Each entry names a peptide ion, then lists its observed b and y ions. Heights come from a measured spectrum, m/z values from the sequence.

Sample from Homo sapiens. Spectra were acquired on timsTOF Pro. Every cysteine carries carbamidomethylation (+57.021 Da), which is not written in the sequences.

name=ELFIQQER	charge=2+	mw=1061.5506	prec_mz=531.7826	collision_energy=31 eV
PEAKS
m/z 390.202 | relInt 3486 | assignment b3
m/z 432.220 | relInt 5385 | assignment y3
m/z 560.279 | relInt 8305 | assignment y4
m/z 673.363 | relInt 9999 | assignment y5
m/z 820.431 | relInt 6616 | assignment y6
m/z 933.515 | relInt 3127 | assignment y7

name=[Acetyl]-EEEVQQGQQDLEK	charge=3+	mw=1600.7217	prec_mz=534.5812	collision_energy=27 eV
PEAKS
m/z 389.239 | relInt 7406 | assignment y3
m/z 409.206 | relInt 6420 | assignment y7 2+
m/z 473.235 | relInt 7406 | assignment y8 2+
m/z 760.384 | relInt 3396 | assignment y6
m/z 785.331 | relInt 6850 | assignment b6
m/z 817.405 | relInt 9999 | assignment y7
m/z 842.353 | relInt 8642 | assignment b7

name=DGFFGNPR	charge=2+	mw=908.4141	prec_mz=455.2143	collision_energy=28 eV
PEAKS
m/z 272.172 | relInt 2754 | assignment y2
m/z 320.124 | relInt 1716 | assignment b3
m/z 386.215 | relInt 2715 | assignment y3
m/z 443.236 | relInt 9999 | assignment y4
m/z 590.305 | relInt 4370 | assignment y5
m/z 737.373 | relInt 2654 | assignment y6
m/z 794.394 | relInt 1398 | assignment y7

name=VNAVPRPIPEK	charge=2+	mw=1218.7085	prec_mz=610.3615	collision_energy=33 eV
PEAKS
m/z 285.156 | relInt 5258 | assignment b3
m/z 373.208 | relInt 5258 | assignment y3
m/z 384.224 | relInt 4038 | assignment b4
m/z 486.292 | relInt 4318 | assignment y4
m/z 583.345 | relInt 3850 | assignment y5
m/z 739.446 | relInt 3098 | assignment y6
m/z 836.499 | relInt 9999 | assignment y7
m/z 847.515 | relInt 2817 | assignment b8
m/z 935.567 | relInt 2301 | assignment y8
m/z 1006.604 | relInt 1174 | assignment y9
m/z 1073.610 | relInt 2956 | assignment b10
m/z 1120.647 | relInt 2771 | assignment y10

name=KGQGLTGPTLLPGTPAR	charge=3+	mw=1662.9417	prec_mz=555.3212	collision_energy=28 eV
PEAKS
m/z 314.182 | relInt 9999 | assignment b3
m/z 343.209 | relInt 9647 | assignment y3
m/z 598.331 | relInt 9735 | assignment y6
m/z 642.357 | relInt 6547 | assignment b7
m/z 840.457 | relInt 6284 | assignment b9
m/z 953.541 | relInt 5307 | assignment b10

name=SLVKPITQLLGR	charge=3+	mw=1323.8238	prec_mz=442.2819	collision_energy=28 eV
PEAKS
m/z 232.140 | relInt 2536 | assignment y2
m/z 300.192 | relInt 3332 | assignment b3
m/z 345.224 | relInt 9999 | assignment y3
m/z 458.309 | relInt 3781 | assignment y4
m/z 513.327 | relInt 5673 | assignment y9 2+
m/z 525.340 | relInt 3632 | assignment b5
m/z 586.367 | relInt 4377 | assignment y5
m/z 638.424 | relInt 4377 | assignment b6
m/z 687.415 | relInt 8656 | assignment y6
m/z 739.471 | relInt 7265 | assignment b7
m/z 800.499 | relInt 4924 | assignment y7
m/z 867.530 | relInt 8110 | assignment b8
m/z 897.552 | relInt 5175 | assignment y8

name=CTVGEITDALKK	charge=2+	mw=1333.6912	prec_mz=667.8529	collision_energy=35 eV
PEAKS
m/z 459.329 | relInt 6869 | assignment y4
m/z 547.218 | relInt 6869 | assignment b5
m/z 574.356 | relInt 9999 | assignment y5
m/z 660.302 | relInt 6869 | assignment b6
m/z 788.488 | relInt 2221 | assignment y7
m/z 917.530 | relInt 4545 | assignment y8
m/z 974.552 | relInt 4748 | assignment y9
m/z 1073.620 | relInt 2929 | assignment y10

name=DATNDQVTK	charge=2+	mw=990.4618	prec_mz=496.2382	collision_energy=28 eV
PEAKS
m/z 248.160 | relInt 3696 | assignment y2
m/z 347.229 | relInt 2101 | assignment y3
m/z 475.287 | relInt 4008 | assignment y4
m/z 517.189 | relInt 4123 | assignment b5
m/z 590.314 | relInt 4707 | assignment y5
m/z 704.357 | relInt 9999 | assignment y6
m/z 805.405 | relInt 7001 | assignment y7
m/z 876.442 | relInt 1362 | assignment y8

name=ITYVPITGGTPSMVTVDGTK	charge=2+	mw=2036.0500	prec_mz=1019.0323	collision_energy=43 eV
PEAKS
m/z 378.202 | relInt 6039 | assignment b3
m/z 477.271 | relInt 6943 | assignment b4
m/z 574.324 | relInt 8056 | assignment b5
m/z 620.325 | relInt 3681 | assignment y6
m/z 687.408 | relInt 6943 | assignment b6
m/z 719.393 | relInt 9999 | assignment y7
m/z 845.477 | relInt 5834 | assignment b8
m/z 1003.546 | relInt 3681 | assignment b10
m/z 1034.519 | relInt 4167 | assignment y10
m/z 1135.566 | relInt 2221 | assignment y11
m/z 1249.609 | relInt 7363 | assignment y13
m/z 1560.794 | relInt 4096 | assignment y16

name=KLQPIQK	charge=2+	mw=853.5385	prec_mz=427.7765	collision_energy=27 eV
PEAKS
m/z 370.245 | relInt 3239 | assignment b3
m/z 388.255 | relInt 7094 | assignment y3
m/z 467.298 | relInt 3183 | assignment b4
m/z 485.308 | relInt 9999 | assignment y4
m/z 580.382 | relInt 6703 | assignment b5
m/z 613.367 | relInt 3296 | assignment y5
m/z 708.440 | relInt 7485 | assignment b6
m/z 726.451 | relInt 4133 | assignment y6

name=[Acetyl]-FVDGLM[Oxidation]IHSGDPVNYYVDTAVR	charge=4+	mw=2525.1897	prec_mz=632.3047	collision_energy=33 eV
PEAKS
m/z 345.224 | relInt 2795 | assignment y3
m/z 446.272 | relInt 5986 | assignment y4
m/z 461.203 | relInt 329 | assignment b4
m/z 486.236 | relInt 1941 | assignment b8 2+
m/z 561.299 | relInt 7006 | assignment y5
m/z 574.287 | relInt 3816 | assignment b5
m/z 660.367 | relInt 9999 | assignment y6
m/z 664.303 | relInt 2993 | assignment b12 2+
m/z 706.346 | relInt 3354 | assignment y12 2+
m/z 778.373 | relInt 691 | assignment y14 2+
m/z 823.431 | relInt 2138 | assignment y7
m/z 986.494 | relInt 2434 | assignment y8
m/z 1100.537 | relInt 3288 | assignment y9
m/z 1119.528 | relInt 2632 | assignment y20 2+

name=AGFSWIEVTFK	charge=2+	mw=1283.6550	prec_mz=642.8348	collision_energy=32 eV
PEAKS
m/z 294.181 | relInt 6821 | assignment y2
m/z 363.166 | relInt 6938 | assignment b4
m/z 395.229 | relInt 6591 | assignment y3
m/z 494.297 | relInt 3237 | assignment y4
m/z 549.246 | relInt 2369 | assignment b5
m/z 623.340 | relInt 9999 | assignment y5
m/z 662.330 | relInt 5605 | assignment b6
m/z 736.424 | relInt 7572 | assignment y6
m/z 791.372 | relInt 1792 | assignment b7
m/z 922.503 | relInt 5317 | assignment y7
m/z 1009.535 | relInt 5317 | assignment y8
m/z 1156.604 | relInt 2717 | assignment y9

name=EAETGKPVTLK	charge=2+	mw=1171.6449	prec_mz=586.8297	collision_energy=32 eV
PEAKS
m/z 260.197 | relInt 7226 | assignment y2
m/z 488.199 | relInt 4653 | assignment b5
m/z 557.366 | relInt 4653 | assignment y5
m/z 685.461 | relInt 9306 | assignment y6
m/z 742.482 | relInt 8017 | assignment y7
m/z 843.530 | relInt 9999 | assignment y8
m/z 913.463 | relInt 8417 | assignment b9
m/z 972.572 | relInt 5146 | assignment y9
m/z 1026.547 | relInt 8612 | assignment b10

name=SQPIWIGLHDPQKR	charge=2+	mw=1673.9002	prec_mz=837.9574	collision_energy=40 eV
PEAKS
m/z 426.235 | relInt 6640 | assignment b4
m/z 528.325 | relInt 8437 | assignment y4
m/z 612.314 | relInt 9843 | assignment b5
m/z 643.352 | relInt 7577 | assignment y5
m/z 725.398 | relInt 8124 | assignment b6
m/z 780.411 | relInt 4921 | assignment y6
m/z 782.420 | relInt 9374 | assignment b7
m/z 893.495 | relInt 3515 | assignment y7
m/z 895.504 | relInt 4531 | assignment b8
m/z 950.517 | relInt 9999 | assignment y8
m/z 1032.562 | relInt 3906 | assignment b9
m/z 1063.601 | relInt 6562 | assignment y9
m/z 1249.680 | relInt 4843 | assignment y10
m/z 1362.764 | relInt 3125 | assignment y11